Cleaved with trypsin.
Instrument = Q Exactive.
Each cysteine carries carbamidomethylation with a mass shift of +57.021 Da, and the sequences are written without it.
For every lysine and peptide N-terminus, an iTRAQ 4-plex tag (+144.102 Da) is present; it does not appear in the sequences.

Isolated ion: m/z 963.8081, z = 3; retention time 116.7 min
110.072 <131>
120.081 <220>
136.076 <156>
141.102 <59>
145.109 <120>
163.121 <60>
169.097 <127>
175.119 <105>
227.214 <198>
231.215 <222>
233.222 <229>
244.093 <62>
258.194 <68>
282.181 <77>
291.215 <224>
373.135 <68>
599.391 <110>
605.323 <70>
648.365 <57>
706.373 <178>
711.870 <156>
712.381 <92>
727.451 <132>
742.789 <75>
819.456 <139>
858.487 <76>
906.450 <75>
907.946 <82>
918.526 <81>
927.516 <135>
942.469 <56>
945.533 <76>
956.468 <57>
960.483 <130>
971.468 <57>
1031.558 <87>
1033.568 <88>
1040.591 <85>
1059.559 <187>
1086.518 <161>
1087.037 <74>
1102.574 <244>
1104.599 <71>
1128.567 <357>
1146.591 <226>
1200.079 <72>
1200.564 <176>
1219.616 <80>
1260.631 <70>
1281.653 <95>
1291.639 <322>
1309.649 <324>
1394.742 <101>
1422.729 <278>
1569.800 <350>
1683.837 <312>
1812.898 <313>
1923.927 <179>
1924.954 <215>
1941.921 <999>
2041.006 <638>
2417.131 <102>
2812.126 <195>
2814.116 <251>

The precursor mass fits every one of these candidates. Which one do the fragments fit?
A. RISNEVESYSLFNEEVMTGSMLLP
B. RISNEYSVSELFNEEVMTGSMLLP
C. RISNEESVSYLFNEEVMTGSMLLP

C
The b and y ions that match come to 12 for A, 11 for B and 14 for C.

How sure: 99%
Peak labels: 960.483 [b7]; 1059.559 [b8]; 1146.591 [b9]; 1309.649 [b10]; 1422.729 [b11]; 711.870 [b11++]; 1569.800 [b12]; 1683.837 [b13]; 1812.898 [b14]; 1941.921 [b15]; 971.468 [b15++]; 2041.006 [b16]; 1086.518 [b17++]; 2417.131 [b20]; 942.469 [b7-H2O]; 1128.567 [b9-H2O]; 1291.639 [b10-H2O]; 1923.927 [b15-H2O]; 1200.079 [b20-H2O++]; 1200.564 [b20-NH3++]; 1031.558 [a8]; 1281.653 [a10]; 1394.742 [a11]; 244.093 [int NE]; 373.135 [int NEE]; 120.081 [F immonium]; 136.076 [Y immonium]; 145.109 [tag ion]